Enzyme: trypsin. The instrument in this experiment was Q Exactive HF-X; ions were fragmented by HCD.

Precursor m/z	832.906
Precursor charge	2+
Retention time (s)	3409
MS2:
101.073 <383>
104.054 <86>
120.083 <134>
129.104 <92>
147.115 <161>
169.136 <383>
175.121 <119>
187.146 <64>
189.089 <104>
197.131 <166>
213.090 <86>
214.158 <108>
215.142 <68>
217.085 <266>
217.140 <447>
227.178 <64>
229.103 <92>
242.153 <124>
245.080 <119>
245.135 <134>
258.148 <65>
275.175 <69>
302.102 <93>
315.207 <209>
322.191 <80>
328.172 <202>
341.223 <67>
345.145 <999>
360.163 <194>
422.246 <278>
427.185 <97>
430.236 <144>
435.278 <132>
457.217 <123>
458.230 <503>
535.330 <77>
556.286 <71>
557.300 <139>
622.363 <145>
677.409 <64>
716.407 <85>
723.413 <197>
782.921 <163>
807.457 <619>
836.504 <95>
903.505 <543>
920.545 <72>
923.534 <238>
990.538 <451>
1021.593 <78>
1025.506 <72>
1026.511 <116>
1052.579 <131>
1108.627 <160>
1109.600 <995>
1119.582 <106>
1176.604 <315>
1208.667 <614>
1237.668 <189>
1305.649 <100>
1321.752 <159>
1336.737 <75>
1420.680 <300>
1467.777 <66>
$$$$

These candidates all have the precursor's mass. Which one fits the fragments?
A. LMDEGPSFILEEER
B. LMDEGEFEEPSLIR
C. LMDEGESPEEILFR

LMDEGESPEEILFR, labeled C. Per candidate, the matched b and y ions number 7 for A, 8 for B and 12 for C.

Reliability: near certain
Annotation:
104.054  M immonium
120.083  F immonium
175.121  y1
217.140  a2
245.135  b2
302.102  DEG internal
322.191  y2
360.163  b3
435.278  y3
677.409  y5
903.505  y7
990.538  y8
1119.582  y9
1176.604  y10
1305.649  y11
1420.680  y12
Further peaks fit a co-eluting peptide: SEQIVGESITSIFQK (2+, m/z 833.45): y1 147.115, b2 217.085, y2 275.175, b3 345.145, y3 422.246, b4 458.230, y4 535.330, b5 557.300, y5 622.363, y6 723.413, y7 836.504, y8 923.534, y9 1052.579, y10 1109.600, y11 1208.667, y12 1321.752